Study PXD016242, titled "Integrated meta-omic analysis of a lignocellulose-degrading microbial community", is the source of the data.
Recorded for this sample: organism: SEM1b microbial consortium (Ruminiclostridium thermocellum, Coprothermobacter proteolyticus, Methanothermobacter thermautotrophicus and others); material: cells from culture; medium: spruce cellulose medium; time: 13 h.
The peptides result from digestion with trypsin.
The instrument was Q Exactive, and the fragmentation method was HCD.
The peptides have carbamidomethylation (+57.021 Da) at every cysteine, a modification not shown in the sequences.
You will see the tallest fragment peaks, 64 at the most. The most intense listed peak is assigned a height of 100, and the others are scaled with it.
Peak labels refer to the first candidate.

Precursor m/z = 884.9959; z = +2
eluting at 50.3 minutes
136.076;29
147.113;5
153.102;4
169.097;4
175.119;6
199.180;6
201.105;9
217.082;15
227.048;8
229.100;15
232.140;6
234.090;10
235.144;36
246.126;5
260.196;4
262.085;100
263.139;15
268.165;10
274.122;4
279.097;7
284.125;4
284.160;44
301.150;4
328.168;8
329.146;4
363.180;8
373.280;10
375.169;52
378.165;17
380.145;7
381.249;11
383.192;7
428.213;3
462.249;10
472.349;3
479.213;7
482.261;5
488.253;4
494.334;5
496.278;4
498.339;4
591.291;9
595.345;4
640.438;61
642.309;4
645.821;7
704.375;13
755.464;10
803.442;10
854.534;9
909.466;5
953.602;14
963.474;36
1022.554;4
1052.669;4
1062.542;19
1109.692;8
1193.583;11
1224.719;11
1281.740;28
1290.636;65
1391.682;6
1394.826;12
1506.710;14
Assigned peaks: 147.113: y(1) +K; 260.196: y(2) +L; 373.280: y(3) +L; 472.349: y(4) +V; 640.438: y(6) +PA; 755.464: y(7) +D; 854.534: y(8) +V; 953.602: y(9) +V; 1052.669: y(10) +V; 1109.692: y(11) +G; 1224.719: y(12) +N[+0.9840]; 1281.740: y(13) +G; 1394.826: y(14) +I; 262.085: b(2) +TC; 375.169: b(3) +I; 488.253: b(4) +I; 234.090: a(2); 268.165: internal-PAV; 284.125: internal-DPA; 329.146: internal-GN[+0.9840]GV; 381.249: internal-PAVL; 383.192: internal-VDPA; 494.334: internal-PAVLL
Matches:
- TCIIGN[+0.9840]GVVVDPAVLLK - high
PTMs: deamidation on N6 | Matched intensity: 44% | Bond coverage: 14 of 16 | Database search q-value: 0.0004 | Protein match: Adenylosuccinate synthetase (purA, A3DK09) | Protein positions: 65-81 | Protein's organism: Acetivibrio thermocellus | Order not fixed by the main ion series: T1-C2, P12-A13